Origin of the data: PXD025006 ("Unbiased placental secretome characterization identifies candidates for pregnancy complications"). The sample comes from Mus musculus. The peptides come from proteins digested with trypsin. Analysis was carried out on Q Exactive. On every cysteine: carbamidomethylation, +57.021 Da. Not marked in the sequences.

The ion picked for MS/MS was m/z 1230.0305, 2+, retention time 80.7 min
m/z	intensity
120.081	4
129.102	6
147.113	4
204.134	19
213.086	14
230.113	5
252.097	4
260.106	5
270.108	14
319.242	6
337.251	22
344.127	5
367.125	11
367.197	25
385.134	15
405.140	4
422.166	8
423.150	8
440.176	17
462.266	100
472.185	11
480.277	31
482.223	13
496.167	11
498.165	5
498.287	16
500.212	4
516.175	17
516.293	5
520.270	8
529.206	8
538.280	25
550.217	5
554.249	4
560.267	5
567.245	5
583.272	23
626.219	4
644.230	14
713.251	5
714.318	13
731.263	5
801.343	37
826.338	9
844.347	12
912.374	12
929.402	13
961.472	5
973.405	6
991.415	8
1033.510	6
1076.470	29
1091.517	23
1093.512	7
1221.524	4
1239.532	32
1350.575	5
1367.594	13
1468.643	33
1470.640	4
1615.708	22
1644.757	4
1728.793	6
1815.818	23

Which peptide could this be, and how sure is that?
#1 DGPDMQSLFTQYFQSMTDYGK: very strong, 98%

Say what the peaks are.
y7 801.343; y12 1468.643; y10 1239.532; y9 1076.470; y3 367.197; y15 1815.818; y5 583.272; y13 1615.708; y2 204.134; b5 516.175; b4 385.134; b3 270.108; int. PD 213.086; b6 644.230; y4 482.223; y6 714.318; y11 1367.594; y8 929.402; b8 844.347; y8-17 912.374; int. PDMQ 472.185; b4-18 367.125; b8-18 826.338; b9 991.415; y14 1728.793; b9-18 973.405; y1-18 129.102; b5-18 498.165; y11-17 1350.575; b7 731.263; int. TQ 230.113; int. PDM 344.127; b7-18 713.251; int. MQ 260.106; y1 147.113; p-17(2+) 1221.524; b6-18 626.219; immonium F 120.081; b3-18 252.097

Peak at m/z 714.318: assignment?
m/z 714.318 is y6: the last 6 residues (MTDYGK), charge 1+.

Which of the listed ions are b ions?
b3, b4, b5, b6, b7, b8 and b9.

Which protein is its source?
Apolipoprotein A-II (Apoa2, P09813), residues 26 to 46.

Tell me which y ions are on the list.
y1, y2, y3, y4, y5, y6, y7, y8, y9, y10, y11, y12, y13, y14 and y15.